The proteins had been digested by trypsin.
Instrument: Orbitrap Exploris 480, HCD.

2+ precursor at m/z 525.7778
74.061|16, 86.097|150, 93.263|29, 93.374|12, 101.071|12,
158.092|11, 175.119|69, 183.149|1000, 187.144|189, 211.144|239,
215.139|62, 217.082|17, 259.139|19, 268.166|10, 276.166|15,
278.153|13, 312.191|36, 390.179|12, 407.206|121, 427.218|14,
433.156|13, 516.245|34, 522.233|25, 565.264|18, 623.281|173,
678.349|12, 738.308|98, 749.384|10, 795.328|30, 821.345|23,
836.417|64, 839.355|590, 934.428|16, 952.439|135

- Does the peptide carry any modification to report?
  No, there is none to report.

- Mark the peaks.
  278.153 y2 +MK, 565.264 y5 +SAE, 678.349 y6 +L, 749.384 y7 +A, 836.417 y8 +S, 215.139 b2 +TL, 74.061 a1, 187.144 a2, 86.097 immonium L/I

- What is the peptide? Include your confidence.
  {"TLSALSAEMK": "99%"}

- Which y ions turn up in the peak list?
  y2, y5, y6, y7 and y8.

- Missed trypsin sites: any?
  No missed sites.

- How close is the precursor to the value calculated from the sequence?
  Referenced to the computed m/z of 525.7786, the error is -1.6 ppm.